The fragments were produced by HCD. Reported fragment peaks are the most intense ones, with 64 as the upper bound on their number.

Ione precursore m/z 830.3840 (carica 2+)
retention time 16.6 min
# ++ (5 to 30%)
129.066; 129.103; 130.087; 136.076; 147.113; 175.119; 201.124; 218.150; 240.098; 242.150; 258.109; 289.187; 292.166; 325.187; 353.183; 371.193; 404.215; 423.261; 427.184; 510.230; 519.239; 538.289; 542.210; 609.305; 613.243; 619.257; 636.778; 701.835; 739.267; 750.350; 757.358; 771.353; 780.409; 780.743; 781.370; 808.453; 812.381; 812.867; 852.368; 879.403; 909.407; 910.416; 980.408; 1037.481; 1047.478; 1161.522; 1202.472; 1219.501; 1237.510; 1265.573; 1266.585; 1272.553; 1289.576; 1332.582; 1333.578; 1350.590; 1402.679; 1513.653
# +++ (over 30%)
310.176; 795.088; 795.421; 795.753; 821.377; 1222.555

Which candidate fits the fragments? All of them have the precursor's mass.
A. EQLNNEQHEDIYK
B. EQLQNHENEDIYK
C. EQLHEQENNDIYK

The peptide is EQLQNHENEDIYK (B). Count of matched b and y ions: 13 for A, 18 for B and 13 for C.

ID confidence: near certain
Assigned peaks:
- y1, 147.113
- y2, 310.176
- y3, 423.261
- y4, 538.289
- y6, 781.370
- y7, 910.416
- y8, 1047.478
- y9, 1161.522
- y10, 1289.576
- y11^2, 701.835
- b2, 258.109
- b3, 371.193
- b6, 750.350
- b7, 879.403
- b10, 1237.510
- b10^2, 619.257
- b11, 1350.590
- b12, 1513.653
- y1-H2O, 129.103
- y1-NH3, 130.087
- y2-H2O, 292.166
- y10-NH3, 1272.553
- y10-NH3^2, 636.778
- b2-H2O, 240.098
- b3-H2O, 353.183
- b10-H2O, 1219.501
- b11-H2O, 1332.582
- b11-NH3, 1333.578
- precursor-H2O^2, 821.377
- int. QL, 242.150
- immonium Y, 136.076